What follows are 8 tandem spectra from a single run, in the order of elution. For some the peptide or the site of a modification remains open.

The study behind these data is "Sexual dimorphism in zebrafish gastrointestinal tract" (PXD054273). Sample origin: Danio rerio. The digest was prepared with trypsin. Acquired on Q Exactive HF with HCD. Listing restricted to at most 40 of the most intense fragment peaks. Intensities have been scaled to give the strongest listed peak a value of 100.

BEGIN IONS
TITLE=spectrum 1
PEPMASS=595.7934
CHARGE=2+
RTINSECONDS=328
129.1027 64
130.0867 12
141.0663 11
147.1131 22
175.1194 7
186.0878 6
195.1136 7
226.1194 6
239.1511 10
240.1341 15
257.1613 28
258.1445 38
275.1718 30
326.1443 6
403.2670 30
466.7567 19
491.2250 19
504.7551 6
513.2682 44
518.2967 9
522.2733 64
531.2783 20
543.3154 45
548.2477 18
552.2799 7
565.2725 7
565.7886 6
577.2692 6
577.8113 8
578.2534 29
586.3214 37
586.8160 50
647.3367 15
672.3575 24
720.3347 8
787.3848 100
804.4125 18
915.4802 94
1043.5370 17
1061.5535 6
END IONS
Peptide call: SPTK(cam)GHDYTK (20%); SPTKGH(cam)DYTK (10%); SPTKGHD(cam)YTK (5%)
Annotation, taking the likeliest candidate: 129.1027 y1-H2O | 130.0867 y1-NH3 | 147.1131 y1 | 258.1445 a3 | 552.2799 y9 2+ | 647.3367 b6-H2O | 720.3347 y6

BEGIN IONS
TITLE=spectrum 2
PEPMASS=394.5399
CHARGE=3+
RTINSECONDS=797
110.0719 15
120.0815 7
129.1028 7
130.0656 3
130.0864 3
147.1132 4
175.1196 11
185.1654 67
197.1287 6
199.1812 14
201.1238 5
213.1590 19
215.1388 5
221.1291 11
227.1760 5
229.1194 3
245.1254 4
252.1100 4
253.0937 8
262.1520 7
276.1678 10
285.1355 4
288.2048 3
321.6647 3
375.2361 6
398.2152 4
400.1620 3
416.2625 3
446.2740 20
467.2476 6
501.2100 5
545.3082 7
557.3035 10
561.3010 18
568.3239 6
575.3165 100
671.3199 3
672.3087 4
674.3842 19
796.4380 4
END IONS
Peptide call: TFHDIGLNHK (95%)
Elemental formula: C53H80N16O15
Precursor mass error: -0.9 ppm
Matched intensity: 17%
Bonds covered: 7 of 9
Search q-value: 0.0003
Annotation: 110.0719 immonium H | 120.0815 immonium F | 129.1028 y1-H2O | 130.0864 y1-NH3 | 147.1132 y1 | 221.1291 a2 | 398.2152 y3 | 467.2476 y8 2+ | 501.2100 b4 | 568.3239 y5 | 671.3199 b6 | 796.4380 y7

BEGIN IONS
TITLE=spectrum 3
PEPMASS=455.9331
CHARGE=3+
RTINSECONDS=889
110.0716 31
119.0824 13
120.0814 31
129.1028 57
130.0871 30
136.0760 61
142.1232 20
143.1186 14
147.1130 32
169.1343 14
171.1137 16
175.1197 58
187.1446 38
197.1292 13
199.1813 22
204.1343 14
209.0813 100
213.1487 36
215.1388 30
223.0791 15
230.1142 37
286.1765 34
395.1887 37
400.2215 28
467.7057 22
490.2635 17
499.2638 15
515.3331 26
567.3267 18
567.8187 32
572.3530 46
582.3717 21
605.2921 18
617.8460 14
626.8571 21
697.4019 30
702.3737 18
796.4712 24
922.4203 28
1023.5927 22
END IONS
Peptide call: LTQNLVDH(cam)IKK (50%); LTQNLVDHIK(cam)K (25%)
Annotation, taking the likeliest candidate: 110.0716 immonium H | 129.1028 y1-H2O | 130.0871 y1-NH3 | 147.1130 y1 | 187.1446 a2 | 197.1292 b2-H2O | 215.1388 b2 | 567.3267 y9-H2O 2+ | 567.8187 y9-NH3 2+ | 582.3717 y4 | 617.8460 y10-H2O 2+ | 626.8571 y10 2+ | 697.4019 y5 | 796.4712 y6 | 1023.5927 y8

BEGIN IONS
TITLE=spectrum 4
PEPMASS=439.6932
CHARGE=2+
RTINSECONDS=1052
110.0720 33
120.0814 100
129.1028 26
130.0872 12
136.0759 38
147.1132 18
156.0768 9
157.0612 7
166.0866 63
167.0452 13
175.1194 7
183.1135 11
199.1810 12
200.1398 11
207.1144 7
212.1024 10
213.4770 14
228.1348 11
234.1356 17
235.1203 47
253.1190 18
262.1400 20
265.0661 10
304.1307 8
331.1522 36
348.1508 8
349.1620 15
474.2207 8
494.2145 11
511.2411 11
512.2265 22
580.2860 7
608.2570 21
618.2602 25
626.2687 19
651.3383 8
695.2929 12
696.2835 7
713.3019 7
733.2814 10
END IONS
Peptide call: HPNYNSF (95%)
Elemental formula: C40H51N11O12
Precursor mass error: -0.0 ppm
Matched intensity: 61%
Bonds covered: 5 of 6
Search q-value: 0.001
Protein match: chymotrypsin (ctrb.1, Q7SX97)
Annotation: 110.0720 immonium H | 120.0814 immonium F | 136.0759 immonium Y | 166.0866 y1 | 212.1024 int. PN | 235.1203 b2 | 253.1190 y2 | 331.1522 b3-H2O | 348.1508 b6-H2O 2+ | 349.1620 b3 | 494.2145 b4-H2O | 512.2265 b4 | 608.2570 b5-H2O | 626.2687 b5 | 695.2929 b6-H2O | 713.3019 b6

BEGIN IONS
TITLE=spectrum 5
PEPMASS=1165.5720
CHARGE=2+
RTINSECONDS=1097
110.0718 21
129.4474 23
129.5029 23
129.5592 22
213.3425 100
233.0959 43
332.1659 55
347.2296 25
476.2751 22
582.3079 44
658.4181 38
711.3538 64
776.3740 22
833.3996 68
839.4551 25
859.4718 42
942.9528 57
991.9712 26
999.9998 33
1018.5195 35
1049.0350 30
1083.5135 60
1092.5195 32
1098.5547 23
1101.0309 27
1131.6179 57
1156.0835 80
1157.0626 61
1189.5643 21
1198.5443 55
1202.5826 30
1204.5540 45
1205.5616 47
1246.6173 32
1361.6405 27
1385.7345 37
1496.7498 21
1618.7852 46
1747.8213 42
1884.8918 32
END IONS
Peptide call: TMVIHEKEDDLGKGGNEESLK with an M+1 precursor (99%)
Elemental formula: C97H161N27O37S
Matched intensity: 62%
Bonds covered: 14 of 20
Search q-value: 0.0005
Protein match: Superoxide dismutase [Cu-Zn] (sod1, O73872)
Annotation: 110.0718 immonium H | 233.0959 b2 | 332.1659 b3 | 347.2296 y3 | 476.2751 y4 | 582.3079 b5 | 711.3538 b6 | 776.3740 y7 | 833.3996 y8 | 839.4551 b7 | 942.9528 y17 2+ | 991.9712 b18 2+ | 1018.5195 y10 | 1049.0350 y19 2+ | 1083.5135 b9 | 1131.6179 y11 | 1156.0835 precursor-H2O 2+ | 1198.5443 b10 | 1246.6173 y12 | 1361.6405 y13 | 1496.7498 b13 | 1618.7852 y15 | 1747.8213 y16 | 1884.8918 y17

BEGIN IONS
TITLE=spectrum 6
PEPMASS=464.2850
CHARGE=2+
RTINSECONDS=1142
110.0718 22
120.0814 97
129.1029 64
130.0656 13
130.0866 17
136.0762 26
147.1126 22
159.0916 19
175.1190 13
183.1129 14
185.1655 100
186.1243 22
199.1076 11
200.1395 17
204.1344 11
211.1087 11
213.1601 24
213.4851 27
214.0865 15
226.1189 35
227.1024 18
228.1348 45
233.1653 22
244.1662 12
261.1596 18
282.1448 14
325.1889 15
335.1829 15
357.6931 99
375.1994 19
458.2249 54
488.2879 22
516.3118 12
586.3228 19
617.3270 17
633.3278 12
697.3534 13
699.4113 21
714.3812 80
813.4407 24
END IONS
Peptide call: NILVAVGNK (70%)
Annotation: 129.1029 y1-H2O | 130.0866 y1-NH3 | 147.1126 y1 | 200.1395 a2 | 211.1087 b2-NH3 | 228.1348 b2 | 261.1596 y2 | 488.2879 y5

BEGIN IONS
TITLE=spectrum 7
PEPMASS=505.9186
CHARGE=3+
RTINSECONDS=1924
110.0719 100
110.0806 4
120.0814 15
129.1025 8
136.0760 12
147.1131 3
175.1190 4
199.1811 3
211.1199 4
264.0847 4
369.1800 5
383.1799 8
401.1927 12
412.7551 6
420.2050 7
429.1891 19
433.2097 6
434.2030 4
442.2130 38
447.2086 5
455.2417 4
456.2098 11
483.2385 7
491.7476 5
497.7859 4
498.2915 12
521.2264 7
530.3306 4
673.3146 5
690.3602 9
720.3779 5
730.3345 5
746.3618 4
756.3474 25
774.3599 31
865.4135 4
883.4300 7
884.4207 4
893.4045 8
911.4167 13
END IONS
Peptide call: HSNASQSLC(cam)EIIR with an M+1 precursor (45%)
Annotation: 110.0719 immonium H | 175.1190 y1 | 530.3306 y4 | 690.3602 y5

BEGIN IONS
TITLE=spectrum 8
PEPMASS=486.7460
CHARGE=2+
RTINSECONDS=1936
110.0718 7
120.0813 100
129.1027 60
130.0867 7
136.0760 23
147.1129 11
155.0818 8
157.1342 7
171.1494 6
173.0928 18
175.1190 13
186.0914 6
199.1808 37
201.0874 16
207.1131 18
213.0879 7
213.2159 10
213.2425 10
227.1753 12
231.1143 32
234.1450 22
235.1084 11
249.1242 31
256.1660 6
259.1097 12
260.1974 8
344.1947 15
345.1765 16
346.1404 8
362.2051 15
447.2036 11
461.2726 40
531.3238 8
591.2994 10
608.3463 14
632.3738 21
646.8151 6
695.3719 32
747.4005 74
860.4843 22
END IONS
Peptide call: EFSFVQSK with an M+1 precursor (99%)
Elemental formula: C45H66N10O14
Matched intensity: 52%
Bonds covered: 6 of 7
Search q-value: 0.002
Protein match: Metalloreductase STEAP4 (steap4, F1Q9R5)
Annotation: 120.0813 immonium F | 129.1027 y1-H2O | 130.0867 y1-NH3 | 147.1129 y1 | 207.1131 int. FS-CO | 234.1450 y2 | 235.1084 int. FS | 249.1242 a2 | 259.1097 b2-H2O | 344.1947 y3-H2O | 345.1765 y3-NH3 | 346.1404 b3-H2O | 362.2051 y3 | 461.2726 y4 | 608.3463 y5 | 695.3719 y6